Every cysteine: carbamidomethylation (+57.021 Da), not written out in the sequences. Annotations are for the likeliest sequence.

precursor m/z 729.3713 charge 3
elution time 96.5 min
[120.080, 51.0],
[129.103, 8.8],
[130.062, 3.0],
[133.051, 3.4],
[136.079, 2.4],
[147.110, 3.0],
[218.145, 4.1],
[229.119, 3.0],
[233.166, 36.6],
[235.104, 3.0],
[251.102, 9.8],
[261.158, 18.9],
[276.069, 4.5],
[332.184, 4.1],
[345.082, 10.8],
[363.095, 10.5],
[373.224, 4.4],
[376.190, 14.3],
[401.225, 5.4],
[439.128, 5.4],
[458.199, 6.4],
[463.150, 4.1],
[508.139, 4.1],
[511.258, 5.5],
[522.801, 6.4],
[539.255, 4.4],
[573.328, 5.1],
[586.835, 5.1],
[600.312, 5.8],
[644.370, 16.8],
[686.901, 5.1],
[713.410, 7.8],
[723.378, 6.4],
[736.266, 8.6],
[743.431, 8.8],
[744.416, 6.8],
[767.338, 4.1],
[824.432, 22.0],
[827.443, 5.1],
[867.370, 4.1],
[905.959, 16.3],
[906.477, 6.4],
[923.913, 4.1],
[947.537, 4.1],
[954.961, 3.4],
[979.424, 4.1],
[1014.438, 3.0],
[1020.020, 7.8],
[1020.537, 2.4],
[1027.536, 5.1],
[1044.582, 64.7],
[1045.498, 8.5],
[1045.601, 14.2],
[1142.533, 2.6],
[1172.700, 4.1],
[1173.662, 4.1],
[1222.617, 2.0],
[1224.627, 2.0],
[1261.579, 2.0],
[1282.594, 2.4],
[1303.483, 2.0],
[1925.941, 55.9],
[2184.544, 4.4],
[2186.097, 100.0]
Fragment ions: 2186.097 parent; 1044.582 y10; 1925.941 y17; 120.080 immonium F; 233.166 a2; 824.432 y15++; 261.158 b2; 644.370 y6; 905.959 y16++; 376.190 b3; 363.095 internal-CDS; 743.431 y7; 129.103 y1-H2O; 1020.020 y18++; 744.416 y14++; 522.801 y10++; 723.378 parent-H2O+++; 600.312 internal-PGFVAQ; 511.258 a4; 439.128 internal-DYC; 573.328 y5; 586.835 y11++; 686.901 y13++; 539.255 b4; 947.537 y9; 1172.700 y11; 954.961 y17-NH3++; 229.119 internal-LD; 1014.438 b8; 1142.533 b9; 136.079 immonium Y
Peptide candidates:
* FLDYCDSLKPGFVAQLNAK, almost certain, 99%
Modifications: only the fixed ones | Formula: C100H152N24O29S | Monoisotopic mass: 2185.0878 Da | Error: +2.0 ppm | Explained intensity: 76% | Backbone bonds with an ion: 12 of 18 | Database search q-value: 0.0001 | Residues whose order the peaks leave open: S7-L8, G11-F12, Q15-K19

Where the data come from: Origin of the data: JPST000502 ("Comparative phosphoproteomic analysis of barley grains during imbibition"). Recorded for this sample: organism: Hordeum vulgare; strain: Golden Promise; material: embryo; extract: phosphopeptide enrichment (HAMMOC, titania). The sample was digested using trypsin. Run on TripleTOF 5600.